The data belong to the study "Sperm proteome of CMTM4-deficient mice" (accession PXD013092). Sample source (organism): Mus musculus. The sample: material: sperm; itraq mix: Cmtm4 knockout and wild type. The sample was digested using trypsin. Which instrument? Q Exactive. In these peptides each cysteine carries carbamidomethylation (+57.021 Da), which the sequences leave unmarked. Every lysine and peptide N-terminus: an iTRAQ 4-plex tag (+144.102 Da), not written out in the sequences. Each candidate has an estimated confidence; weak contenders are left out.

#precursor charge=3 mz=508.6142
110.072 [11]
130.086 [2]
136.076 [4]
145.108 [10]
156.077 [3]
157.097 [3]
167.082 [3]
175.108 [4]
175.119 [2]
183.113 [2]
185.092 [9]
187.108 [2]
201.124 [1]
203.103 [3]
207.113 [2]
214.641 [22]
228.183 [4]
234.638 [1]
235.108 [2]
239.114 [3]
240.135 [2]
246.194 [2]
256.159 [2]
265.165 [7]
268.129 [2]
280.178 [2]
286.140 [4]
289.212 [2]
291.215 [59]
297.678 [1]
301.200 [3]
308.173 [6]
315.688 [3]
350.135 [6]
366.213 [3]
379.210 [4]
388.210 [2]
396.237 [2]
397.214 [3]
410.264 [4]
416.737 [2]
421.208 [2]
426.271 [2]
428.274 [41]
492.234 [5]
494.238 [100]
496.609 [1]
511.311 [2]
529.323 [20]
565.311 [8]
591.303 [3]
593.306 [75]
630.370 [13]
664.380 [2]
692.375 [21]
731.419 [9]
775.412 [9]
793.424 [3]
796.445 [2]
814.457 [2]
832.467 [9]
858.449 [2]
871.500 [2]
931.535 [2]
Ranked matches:
1) YADVVTTTTHK (confidence 99%)
Molecular formula: C62[13C]6H110N16[15N]2O21 | Theoretical neutral mass: 1522.8235 Da | Share of listed intensity explained: 88% | Backbone bonds with an ion: 10 of 10 | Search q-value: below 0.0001 | Neutral mass: 1522.821 Da | Order not shown by the fragments: none
Peak labels:
* 494.238 = b_3
* 593.306 = b_4
* 291.215 = y_1
* 428.274 = y_2
* 214.641 = y_2++
* 692.375 = b_5
* 529.323 = y_3
* 630.370 = y_4
* 110.072 = imm(H)
* 145.108 = whole tag
* 185.092 = internal TT-H2O
* 731.419 = y_5
* 832.467 = y_6
* 775.412 = b_6-H2O
* 565.311 = a_4
* 265.165 = y_3++
* 308.173 = b_1
* 379.210 = b_2
* 410.264 = y_2-H2O
* 136.076 = imm(Y)
* 175.108 = internal TT-CO
* 286.140 = internal ADV
* 315.688 = y_4++
* 239.114 = internal TH
* 366.213 = y_5++
* 203.103 = internal TT
* 793.424 = b_6
* 511.311 = y_3-H2O
* 280.178 = a_1
* 931.535 = y_7
* 256.159 = y_3-H2O++
* 664.380 = a_5
* 416.737 = y_6++
* 183.113 = internal VT-H2O
* 814.457 = y_6-H2O
* 201.124 = internal VT